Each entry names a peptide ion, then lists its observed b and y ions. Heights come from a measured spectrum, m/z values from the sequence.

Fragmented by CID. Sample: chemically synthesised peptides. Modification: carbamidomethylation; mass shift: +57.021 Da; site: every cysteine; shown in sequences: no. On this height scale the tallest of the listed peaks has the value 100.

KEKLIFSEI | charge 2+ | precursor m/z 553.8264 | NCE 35
258.14 6 b2
261.14 12 y2
348.18 16 y3
380.24 1 b6++
386.24 10 b3
423.76 2 b7++
425.26 1 y7++
488.28 100 b8++
495.24 36 y4
499.32 17 b4
608.33 9 y5
612.41 72 b5
721.41 5 y6
759.48 57 b6
846.51 28 b7
849.51 15 y7
975.55 25 b8
978.55 36 y8

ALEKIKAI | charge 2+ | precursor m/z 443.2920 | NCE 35
132.10 9 y1
185.13 46 b2
203.14 27 y2
222.66 6 y4++
278.18 1 b5++
286.71 3 y5++
314.17 12 b3
331.23 18 y3
342.23 44 b6++
351.23 30 y6++
377.74 85 b7++
407.77 47 y7++
555.35 35 b5
572.41 42 y5
683.45 71 b6
701.46 100 y6
754.48 25 b7
814.54 3 y7

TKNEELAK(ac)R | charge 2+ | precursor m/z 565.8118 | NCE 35
175.12 3 y1
230.15 18 b2
344.19 8 b3
345.22 10 y2
416.26 24 y3
451.24 2 y7++
473.24 8 b4
515.29 13 y8++
529.35 28 y4
602.28 6 b5
658.39 28 y5
715.36 10 b6
786.40 6 b7
787.43 30 y6
901.47 100 y7
956.50 6 b8

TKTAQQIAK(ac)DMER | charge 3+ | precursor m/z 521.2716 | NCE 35
175.12 6 y1
230.15 18 b2
275.62 2 y4++
304.16 20 y2
329.68 21 b6++
331.20 2 b3
360.67 28 y5++
386.22 40 b7++
396.19 29 y6++
402.23 4 b4
421.74 64 b8++
435.20 25 y3
452.73 19 y7++
506.79 92 b9++
530.29 9 b5
550.23 100 y4
564.31 47 b10++
580.79 5 y9++
616.31 8 y10++
629.83 13 b11++
658.35 47 b6
666.83 38 y11++
694.35 12 b12++
720.33 99 y5
771.44 17 b7
791.37 92 y6
842.47 20 b8
904.46 10 y7

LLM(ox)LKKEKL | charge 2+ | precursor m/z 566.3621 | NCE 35
227.18 4 b2
260.20 5 y2
374.21 6 b3
389.24 3 y3
436.77 1 b7++
453.28 28 y7++
487.29 4 b4
500.81 100 b8++
509.82 33 y8++
517.33 12 y4
615.39 1 b5
645.43 7 y5
743.48 3 b6
758.51 9 y6
872.53 7 b7
905.55 8 y7

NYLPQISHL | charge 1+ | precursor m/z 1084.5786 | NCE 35
356.19 6 y3
391.20 4 b3
469.28 6 y4
597.34 3 y5
616.31 4 b5
694.39 100 y6
729.39 12 b6
807.47 17 y7
816.43 5 b7
953.48 22 b8
970.54 5 y8

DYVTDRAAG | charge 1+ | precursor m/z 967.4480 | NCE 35
374.21 13 y4
689.36 2 y7
750.34 10 b6
821.38 2 b7
852.42 100 y8
892.42 4 b8

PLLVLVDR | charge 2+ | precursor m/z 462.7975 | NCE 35
175.12 6 y1
211.14 51 b2
290.15 6 y2
324.23 40 b3
389.21 29 y3
423.30 26 b4
502.30 66 y4
536.38 15 b5
601.37 73 y5
635.45 4 b6
714.45 100 y6
750.48 5 b7
827.53 13 y7